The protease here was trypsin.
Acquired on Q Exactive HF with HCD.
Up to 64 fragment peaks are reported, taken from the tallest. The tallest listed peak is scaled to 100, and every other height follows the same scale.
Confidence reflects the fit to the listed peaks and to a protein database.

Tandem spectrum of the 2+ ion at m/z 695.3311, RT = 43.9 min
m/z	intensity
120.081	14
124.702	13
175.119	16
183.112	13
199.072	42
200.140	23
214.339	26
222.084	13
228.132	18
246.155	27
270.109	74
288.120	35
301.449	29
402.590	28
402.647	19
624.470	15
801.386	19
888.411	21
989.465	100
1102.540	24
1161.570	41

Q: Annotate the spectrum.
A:
989.47,y9
270.11,b3-H2O
199.07,b2-H2O
288.12,b3
246.16,y2
1102.54,y10
888.41,y8
801.39,y7
175.12,y1

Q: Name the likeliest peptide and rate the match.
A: DTAITSQNSPEAR [confident]

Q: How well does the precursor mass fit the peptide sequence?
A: The calculated value is m/z 695.3339, and the resulting error is -4.0 ppm.

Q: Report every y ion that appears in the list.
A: y1, y2, y7, y8, y9 and y10.

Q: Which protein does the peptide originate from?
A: Transcription elongation factor (TCEA1, A0A287A2F9), residues 92 to 104; the same sequence is also encoded elsewhere (other genes: 6).